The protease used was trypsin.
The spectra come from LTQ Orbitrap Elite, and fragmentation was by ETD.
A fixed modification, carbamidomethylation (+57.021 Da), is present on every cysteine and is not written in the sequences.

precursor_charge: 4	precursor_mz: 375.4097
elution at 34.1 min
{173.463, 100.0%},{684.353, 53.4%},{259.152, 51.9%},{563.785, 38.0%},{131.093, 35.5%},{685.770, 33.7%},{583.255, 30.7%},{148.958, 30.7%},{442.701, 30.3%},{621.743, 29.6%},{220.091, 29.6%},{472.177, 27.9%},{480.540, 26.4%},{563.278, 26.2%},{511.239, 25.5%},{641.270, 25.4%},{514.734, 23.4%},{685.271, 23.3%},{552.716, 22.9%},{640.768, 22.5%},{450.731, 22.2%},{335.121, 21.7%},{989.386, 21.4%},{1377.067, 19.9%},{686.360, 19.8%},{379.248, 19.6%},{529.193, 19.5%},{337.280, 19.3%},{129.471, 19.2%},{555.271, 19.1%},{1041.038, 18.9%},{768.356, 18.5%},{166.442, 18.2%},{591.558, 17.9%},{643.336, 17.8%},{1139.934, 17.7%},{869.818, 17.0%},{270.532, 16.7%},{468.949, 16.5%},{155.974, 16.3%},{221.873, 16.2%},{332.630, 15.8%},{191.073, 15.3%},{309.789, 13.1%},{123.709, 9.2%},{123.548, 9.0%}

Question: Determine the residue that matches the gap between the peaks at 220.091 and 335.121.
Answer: The residue mass of aspartate (D) is 115.027, which matches the gap of 115.030.

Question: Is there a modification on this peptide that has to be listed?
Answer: Nope.

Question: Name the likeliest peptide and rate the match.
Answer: SDDHGSFPEDHAGK [secure, 99%]

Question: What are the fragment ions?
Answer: 259.152 z3, 131.093 z1, 685.770 c13^2 13C, 583.255 z11^2, 442.701 z8^2, 220.091 c2, 472.177 c4, 511.239 z5, 641.270 z12^2 13C, 514.734 z10^2, 685.271 c13^2, 552.716 c10^2, 640.768 z12^2, 335.121 c3, 989.386 c9, 529.193 c5

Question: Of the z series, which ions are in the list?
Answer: z1, z3, z5, z8, z10, z11 and z12.

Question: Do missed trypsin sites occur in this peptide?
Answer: Missed cleavages: none.

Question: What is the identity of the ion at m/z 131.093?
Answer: Ion z1 is the peak at m/z 131.093: the last residue (K), charge 1+.

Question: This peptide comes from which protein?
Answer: Rho GTPase-activating protein 32 (Arhgap32, Q811P8), residues 1179 to 1192.